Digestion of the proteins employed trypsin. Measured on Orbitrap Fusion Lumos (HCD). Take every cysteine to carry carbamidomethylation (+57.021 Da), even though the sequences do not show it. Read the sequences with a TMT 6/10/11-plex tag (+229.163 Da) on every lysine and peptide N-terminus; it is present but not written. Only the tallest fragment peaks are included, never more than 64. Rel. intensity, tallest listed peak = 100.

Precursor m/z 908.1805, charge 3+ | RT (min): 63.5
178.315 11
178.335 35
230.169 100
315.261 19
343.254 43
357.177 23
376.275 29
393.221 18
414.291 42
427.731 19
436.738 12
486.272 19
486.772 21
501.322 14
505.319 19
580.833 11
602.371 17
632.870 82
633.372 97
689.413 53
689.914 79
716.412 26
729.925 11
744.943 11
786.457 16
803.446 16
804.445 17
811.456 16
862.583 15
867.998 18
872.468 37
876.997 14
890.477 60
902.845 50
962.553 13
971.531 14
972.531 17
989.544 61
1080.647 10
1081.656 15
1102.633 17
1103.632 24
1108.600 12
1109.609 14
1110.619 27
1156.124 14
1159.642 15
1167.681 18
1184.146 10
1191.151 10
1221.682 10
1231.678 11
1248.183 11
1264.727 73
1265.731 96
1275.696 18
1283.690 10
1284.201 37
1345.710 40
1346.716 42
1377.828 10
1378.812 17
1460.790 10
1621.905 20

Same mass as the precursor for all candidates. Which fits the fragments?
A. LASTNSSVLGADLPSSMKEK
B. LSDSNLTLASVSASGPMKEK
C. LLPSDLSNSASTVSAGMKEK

Choose A, LASTNSSVLGADLPSSMKEK. A count of matched b and y ions gives 21 for A, 6 for B and 5 for C.

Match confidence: high, 99%
Matched peaks: y1+ (376.275), y2+ (505.319), y3+ (862.583), y5+ (1080.647), y6+ (1167.681), y7+ (1264.727), y7++ (632.870), y8+ (1377.828), y8++ (689.413), b1+ (343.254), b2+ (414.291), b3+ (501.322), b4+ (602.371), b5+ (716.412), b6+ (803.446), b7+ (890.477), b8+ (989.544), b9+ (1102.633), b10+ (1159.642), b12+ (1345.710), b18++ (1109.609), b7-H2O+ (872.468), b8-H2O+ (971.531), a1+ (315.261), int LGAD (357.177), intact tag (230.169), y7++ isotope (633.372), y8++ isotope (689.914), b8-H2O+ isotope (972.531), y7+ isotope (1265.731), b12+ isotope (1346.716)